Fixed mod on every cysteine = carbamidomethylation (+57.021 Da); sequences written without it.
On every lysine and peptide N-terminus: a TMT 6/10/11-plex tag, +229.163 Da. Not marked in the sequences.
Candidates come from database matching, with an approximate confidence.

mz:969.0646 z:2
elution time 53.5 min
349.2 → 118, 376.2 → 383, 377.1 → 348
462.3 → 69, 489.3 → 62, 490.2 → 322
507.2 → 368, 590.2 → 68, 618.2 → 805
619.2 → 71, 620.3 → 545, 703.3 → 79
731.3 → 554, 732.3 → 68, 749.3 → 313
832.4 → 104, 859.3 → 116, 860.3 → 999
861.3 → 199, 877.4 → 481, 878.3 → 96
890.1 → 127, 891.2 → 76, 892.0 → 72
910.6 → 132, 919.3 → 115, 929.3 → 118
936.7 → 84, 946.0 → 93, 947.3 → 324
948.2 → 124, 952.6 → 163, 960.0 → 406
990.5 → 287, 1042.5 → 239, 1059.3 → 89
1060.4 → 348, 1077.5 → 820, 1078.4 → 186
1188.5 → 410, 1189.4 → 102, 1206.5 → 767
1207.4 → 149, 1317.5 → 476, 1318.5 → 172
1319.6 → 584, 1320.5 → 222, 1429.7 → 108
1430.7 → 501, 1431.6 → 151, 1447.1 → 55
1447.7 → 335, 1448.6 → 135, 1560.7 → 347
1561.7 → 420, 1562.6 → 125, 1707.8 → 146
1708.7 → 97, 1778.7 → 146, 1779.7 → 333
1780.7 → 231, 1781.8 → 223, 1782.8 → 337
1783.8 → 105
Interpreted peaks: {"y1+ +K": 376.2, "y2+ +M": 507.2, "y3+ +L": 620.3, "y4+ +E": 749.3, "y5+ +Q": 877.4, "y6+ +L": 990.5, "y7+ +S": 1077.5, "y8+ +E": 1206.5, "y9+ +L": 1319.6, "y10+ +Q": 1447.7, "y11+ +L": 1560.7, "b2+ +FL": 490.2, "b3+ +Q": 618.2, "b4+ +L": 731.3, "b5+ +E": 860.3, "b6+ +S": 947.3, "b7+ +L": 1060.4, "b8+ +Q": 1188.5, "b9+ +E": 1317.5, "b10+ +L": 1430.7, "b11+ +M": 1561.7, "y2-H2O+": 489.3, "y5-H2O+": 859.3, "y10-H2O+": 1429.7, "b6-H2O+": 929.3, "b7-H2O+": 1042.5, "a1+": 349.2, "a2+": 462.3, "a3+": 590.2, "a4+": 703.3, "a5+": 832.4, "precursor-H2O++": 960.0, "b3+ iso1": 619.2, "b5+ iso1": 861.3, "y5+ iso1": 878.3, "b6+ iso1": 948.2, "y7+ iso1": 1078.4, "b8+ iso1": 1189.4, "y8+ iso1": 1207.4, "b9+ iso1": 1318.5, "y9+ iso1": 1320.5, "b10+ iso1": 1431.6, "y10+ iso1": 1448.6, "b11+ iso1": 1562.6}
Rank 1: FLQLESLQELMK (0.99)
Calculated monoisotopic mass: 1936.1109 Da
Bond coverage: 11 of 11
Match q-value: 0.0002
Protein: Golgi-specific brefeldin A-resistance guanine nucleotide exchange factor 1 (GBF1, Q92538)
Precursor neutral mass: 1936.115 Da
Order taken from the database: none

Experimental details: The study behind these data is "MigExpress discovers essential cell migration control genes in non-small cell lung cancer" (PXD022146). Species of origin: Homo sapiens. The sample: material: cultured cells (cell lysate); medium: RPMI with 10% FBS. The digest was prepared with trypsin. Spectra were recorded on Orbitrap Fusion Lumos using CID fragmentation. The fragment scans are low resolution (about ±0.5 m/z).